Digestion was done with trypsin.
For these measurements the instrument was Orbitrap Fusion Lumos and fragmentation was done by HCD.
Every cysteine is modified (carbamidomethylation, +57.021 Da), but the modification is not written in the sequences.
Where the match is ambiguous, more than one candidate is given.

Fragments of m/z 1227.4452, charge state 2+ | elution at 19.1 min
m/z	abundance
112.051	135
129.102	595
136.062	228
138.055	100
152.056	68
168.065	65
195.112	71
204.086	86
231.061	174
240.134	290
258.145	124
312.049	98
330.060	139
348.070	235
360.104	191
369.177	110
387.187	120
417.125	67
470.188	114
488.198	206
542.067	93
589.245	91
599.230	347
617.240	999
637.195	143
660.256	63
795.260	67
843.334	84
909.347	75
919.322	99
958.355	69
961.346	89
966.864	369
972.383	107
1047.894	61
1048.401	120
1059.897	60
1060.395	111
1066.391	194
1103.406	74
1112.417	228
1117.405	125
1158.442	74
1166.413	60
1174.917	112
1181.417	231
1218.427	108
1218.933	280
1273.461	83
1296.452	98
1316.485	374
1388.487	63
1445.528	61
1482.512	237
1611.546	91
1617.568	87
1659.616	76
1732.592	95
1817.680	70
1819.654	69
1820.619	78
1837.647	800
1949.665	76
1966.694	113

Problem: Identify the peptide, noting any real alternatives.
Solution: DDEKEPEEGEDDRDSAN(+0.98)GEDDS
Confidence: 0.99

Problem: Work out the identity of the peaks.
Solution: 637.20: y6, 795.26: y8, 1066.39: y10, 1181.42: y11, 1296.45: y12, 1482.51: y14, 1611.55: y15, 1837.65: y17, 919.32: y17++, 1966.69: y18, 1047.89: y19++, 1112.42: y20++, 231.06: b2, 360.10: b3, 488.20: b4, 617.24: b5, 843.33: b7, 972.38: b8, 1158.44: b10, 1273.46: b11, 1388.49: b12, 1659.62: b14, 1817.68: b16, 909.35: b16++, 966.86: b17++, 1059.90: b19++, 1117.41: b20++, 1174.92: b21++, 1819.65: y17-H2O, 1820.62: y17-NH3, 1949.67: y18-NH3, 1103.41: y20-H2O++, 470.19: b4-H2O, 599.23: b5-H2O, 958.36: b17-NH3++, 1166.41: b21-NH3++, 589.25: a5, 1218.43: precursor-H2O++, 1218.93: precursor-NH3++, 240.13: internal EK-H2O, 258.15: internal EK, 369.18: internal EKE-H2O, 387.19: internal EKE, 417.13: internal GEDD, 1048.40: y19++ M+1, 1060.40: b19++ M+1